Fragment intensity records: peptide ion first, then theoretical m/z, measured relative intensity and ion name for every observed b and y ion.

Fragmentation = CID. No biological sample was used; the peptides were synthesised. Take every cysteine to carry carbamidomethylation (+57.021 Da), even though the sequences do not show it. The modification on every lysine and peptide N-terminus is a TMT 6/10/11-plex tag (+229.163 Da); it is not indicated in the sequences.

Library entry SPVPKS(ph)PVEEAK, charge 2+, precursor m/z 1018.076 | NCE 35
-----
317.20; I=7.0 b1
376.28; I=13.0 y1
414.26; I=2.0 b2
447.31; I=13.0 y2
513.32; I=37.0 b3
576.36; I=14.0 y3
705.40; I=12.0 y4
713.39; I=53.0 y8 2+
730.40; I=1.0 b9 2+
761.92; I=14.0 y9 2+
794.92; I=2.0 b10 2+
804.47; I=2.0 y5
811.45; I=74.0 y10 2+
830.44; I=7.0 b11 2+
859.98; I=20.0 y11 2+
901.52; I=100.0 y6
967.63; I=17.0 b5
1068.52; I=4.0 y7
1134.63; I=1.0 b6
1330.75; I=4.0 b8
1425.78; I=17.0 y8
1459.80; I=8.0 b9
1522.83; I=28.0 y9
1588.84; I=4.0 b10
1621.90; I=5.0 y10
1659.88; I=5.0 b11
1718.95; I=7.0 y11
-----

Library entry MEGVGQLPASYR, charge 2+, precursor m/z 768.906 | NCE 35
-----
338.18; I=4.0 y2
361.21; I=26.0 b1
425.21; I=5.0 y3
446.24; I=1.0 y8 2+
490.25; I=59.0 b2
496.25; I=3.0 y4
547.27; I=32.0 b3
593.30; I=67.0 y5
646.34; I=49.0 b4
703.36; I=16.0 b5
706.39; I=23.0 y6
831.42; I=71.0 b6
834.45; I=9.0 y7
891.47; I=69.0 y8
944.51; I=100.0 b7
990.54; I=14.0 y9
1041.56; I=2.0 b8
1047.56; I=95.0 y10
1112.60; I=17.0 b9
1176.60; I=49.0 y11
1199.63; I=9.0 b10
1362.69; I=13.0 b11
-----

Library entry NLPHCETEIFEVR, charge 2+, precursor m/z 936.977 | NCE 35
-----
274.19; I=5.0 y2
344.21; I=32.0 b1
403.23; I=1.0 y3
457.30; I=33.0 b2
490.74; I=3.0 b6 2+
541.27; I=3.0 b7 2+
550.30; I=5.0 y4
554.35; I=4.0 b3
605.79; I=16.0 b8 2+
660.31; I=7.0 y10 2+
662.33; I=10.0 b9 2+
663.38; I=19.0 y5
691.41; I=11.0 b4
708.83; I=4.0 y11 2+
735.87; I=6.0 b10 2+
765.37; I=3.0 y12 2+
792.43; I=3.0 y6
800.39; I=11.0 b11 2+
849.92; I=6.0 b12 2+
851.44; I=5.0 b5
893.47; I=16.0 y7
980.48; I=9.0 b6
1022.52; I=8.0 y8
1081.53; I=2.0 b7
1182.55; I=18.0 y9
1210.57; I=12.0 b8
1319.60; I=9.0 y10
1323.66; I=8.0 b9
1416.66; I=100.0 y11
1470.72; I=4.0 b10
1529.74; I=10.0 y12
1599.77; I=16.0 b11
1698.84; I=6.0 b12
-----